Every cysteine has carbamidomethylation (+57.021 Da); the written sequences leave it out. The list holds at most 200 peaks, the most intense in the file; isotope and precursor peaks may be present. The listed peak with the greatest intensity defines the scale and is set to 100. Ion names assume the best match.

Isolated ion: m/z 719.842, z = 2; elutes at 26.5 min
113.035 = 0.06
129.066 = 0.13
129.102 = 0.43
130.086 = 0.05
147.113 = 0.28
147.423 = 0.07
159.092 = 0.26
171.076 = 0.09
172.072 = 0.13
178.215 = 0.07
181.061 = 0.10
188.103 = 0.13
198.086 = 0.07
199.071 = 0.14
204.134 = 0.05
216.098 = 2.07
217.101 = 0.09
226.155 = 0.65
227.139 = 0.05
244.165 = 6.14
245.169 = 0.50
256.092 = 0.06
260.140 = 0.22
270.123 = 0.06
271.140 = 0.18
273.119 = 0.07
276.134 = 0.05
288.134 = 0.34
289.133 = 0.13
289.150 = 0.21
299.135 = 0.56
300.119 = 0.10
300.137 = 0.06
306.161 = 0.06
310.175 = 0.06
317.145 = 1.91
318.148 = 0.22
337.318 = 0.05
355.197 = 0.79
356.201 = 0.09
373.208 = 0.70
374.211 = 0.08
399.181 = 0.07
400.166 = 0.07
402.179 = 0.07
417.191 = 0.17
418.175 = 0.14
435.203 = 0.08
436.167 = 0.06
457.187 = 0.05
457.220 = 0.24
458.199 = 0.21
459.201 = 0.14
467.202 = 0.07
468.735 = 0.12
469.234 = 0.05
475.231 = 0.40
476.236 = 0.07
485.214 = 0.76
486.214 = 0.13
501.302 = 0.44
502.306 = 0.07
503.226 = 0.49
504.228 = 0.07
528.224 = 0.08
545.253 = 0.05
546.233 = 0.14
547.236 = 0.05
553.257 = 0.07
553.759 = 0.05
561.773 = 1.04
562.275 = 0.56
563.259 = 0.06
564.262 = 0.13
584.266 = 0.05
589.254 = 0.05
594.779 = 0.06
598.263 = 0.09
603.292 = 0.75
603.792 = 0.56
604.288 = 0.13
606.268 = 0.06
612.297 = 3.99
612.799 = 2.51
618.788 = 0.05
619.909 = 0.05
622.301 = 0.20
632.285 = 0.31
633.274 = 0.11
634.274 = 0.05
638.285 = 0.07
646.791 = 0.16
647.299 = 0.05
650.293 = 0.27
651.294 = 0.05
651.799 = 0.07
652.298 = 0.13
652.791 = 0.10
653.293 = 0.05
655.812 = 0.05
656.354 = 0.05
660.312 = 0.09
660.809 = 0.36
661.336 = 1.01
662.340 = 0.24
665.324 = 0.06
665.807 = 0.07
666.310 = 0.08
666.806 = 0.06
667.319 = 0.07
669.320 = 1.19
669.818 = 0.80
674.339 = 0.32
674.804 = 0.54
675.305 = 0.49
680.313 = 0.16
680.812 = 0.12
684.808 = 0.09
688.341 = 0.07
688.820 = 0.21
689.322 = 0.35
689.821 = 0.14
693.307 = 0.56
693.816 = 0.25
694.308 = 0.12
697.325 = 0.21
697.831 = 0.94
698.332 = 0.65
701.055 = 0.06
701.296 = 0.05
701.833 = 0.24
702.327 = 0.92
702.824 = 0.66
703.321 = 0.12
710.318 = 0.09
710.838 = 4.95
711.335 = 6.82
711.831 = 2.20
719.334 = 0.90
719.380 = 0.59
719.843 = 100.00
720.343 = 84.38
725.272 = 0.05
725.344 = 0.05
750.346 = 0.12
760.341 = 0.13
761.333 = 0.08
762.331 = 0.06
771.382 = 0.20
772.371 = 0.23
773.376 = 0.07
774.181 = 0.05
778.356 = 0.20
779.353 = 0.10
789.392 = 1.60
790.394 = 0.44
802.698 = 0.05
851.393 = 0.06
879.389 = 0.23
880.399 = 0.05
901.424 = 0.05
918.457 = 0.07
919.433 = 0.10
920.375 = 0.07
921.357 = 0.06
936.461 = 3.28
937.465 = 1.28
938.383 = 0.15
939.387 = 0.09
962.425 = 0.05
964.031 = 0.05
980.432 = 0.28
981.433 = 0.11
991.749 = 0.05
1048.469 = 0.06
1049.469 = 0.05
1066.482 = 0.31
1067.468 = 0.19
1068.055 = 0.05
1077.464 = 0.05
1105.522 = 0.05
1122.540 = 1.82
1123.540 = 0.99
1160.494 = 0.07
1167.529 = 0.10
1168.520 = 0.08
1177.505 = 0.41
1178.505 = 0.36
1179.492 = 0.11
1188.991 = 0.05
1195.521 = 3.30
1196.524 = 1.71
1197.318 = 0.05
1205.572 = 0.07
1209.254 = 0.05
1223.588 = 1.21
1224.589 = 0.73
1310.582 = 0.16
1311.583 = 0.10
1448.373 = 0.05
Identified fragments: 129.10 (y1-H2O+), 130.09 (y1-NH3+), 147.11 (y1+), 159.09 (imm. W), 188.10 (a2+), 198.09 (b2-H2O+), 199.07 (b2-NH3+), 216.10 (b2+), 217.10 (b2+ M+1), 226.16 (y2-H2O+), 227.14 (y2-NH3+), 244.17 (y2+), 245.17 (y2+ M+1), 260.14 (internal TW-CO), 270.12 (internal TW-H2O), 276.13 (internal FQ), 288.13 (internal TW), 289.13 (internal CK), 289.15 (a3+), 299.14 (b3-H2O+), 300.12 (b3-NH3+), 300.14 (b3-H2O+ M+1), 317.15 (b3+), 318.15 (b3+ M+1), 355.20 (y3-H2O+), 356.20 (y3-H2O+ M+1), 373.21 (y3+), 374.21 (y3+ M+1), 400.17 (internal CKE-H2O), 402.18 (internal NTW), 417.19 (internal QCK), 418.18 (internal CKE), 435.20 (internal TWF), 436.17 (internal FQC), 468.74 (y7++), 469.23 (y7++ M+1), 475.23 (a4+), 476.24 (a4+ M+1), 485.21 (b4-H2O+), 486.21 (b4-H2O+ M+1), 501.30 (y4+), 502.31 (y4+ M+1), 503.23 (b4+), 504.23 (b4+ M+1), 546.23 (internal QCKE), 547.24 (internal QCKE M+1), 553.26 (y8-NH3++), 553.76 (y8-NH3++ M+1), 561.77 (y8++), 562.28 (y8++ M+1), 563.26 (internal TWFQ), 564.26 (internal FQCK), 589.25 (b9-H2O++), 598.26 (b9++), 603.29 (y9-H2O++), 603.79 (y9-H2O++ M+1), 604.29 (y9-H2O++ M+2), 612.30 (y9++), 612.80 (y9++ M+1), 622.30 (a5+), 632.29 (b5-H2O+), 646.79 (b10++), 650.29 (b5+), 651.29 (b5+ M+1), 660.31 (y10-H2O++), 660.81 (y10-NH3++), 661.34 (y5+), 662.34 (y5+ M+1), 669.32 (y10++), 669.82 (y10++ M+1), 710.84 (parent-H2O++), 711.34 (parent-NH3++), 711.83 (parent-NH3++ M+1), 719.84 (parent++), 720.34 (parent++ M+1), 760.34 (b6-H2O+), 771.38 (y6-H2O+), 772.37 (y6-NH3+), 773.38 (y6-NH3+ M+1), 778.36 (b6+), 779.35 (b6+ M+1), 789.39 (y6+), 790.39 (y6+ M+1), 918.46 (y7-H2O+), 919.43 (y7-NH3+), 920.38 (b7-H2O+), 921.36 (b7-NH3+), 936.46 (y7+), 937.47 (y7+ M+1), 938.38 (b7+), 939.39 (b7+ M+1), 1048.47 (b8-H2O+), 1049.47 (b8-H2O+ M+1), 1066.48 (b8+), 1105.52 (y8-NH3+), 1122.54 (y8+), 1123.54 (y8+ M+1), 1167.53 (a9+), 1177.51 (b9-H2O+), 1178.51 (b9-H2O+ M+1), 1195.52 (b9+), 1196.52 (b9+ M+1), 1205.57 (y9-H2O+), 1223.59 (y9+), 1224.59 (y9+ M+1)
Proposed peptides:
1. TNTWFQCKEPK	0.99
PTMs: only the fixed ones
Calculated mass: 1437.6711 Da
Explained intensity: 95%

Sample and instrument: Conditions of this sample: run type: standard. The fragmentation method was HCD. No biological sample was used; the peptides were synthesised.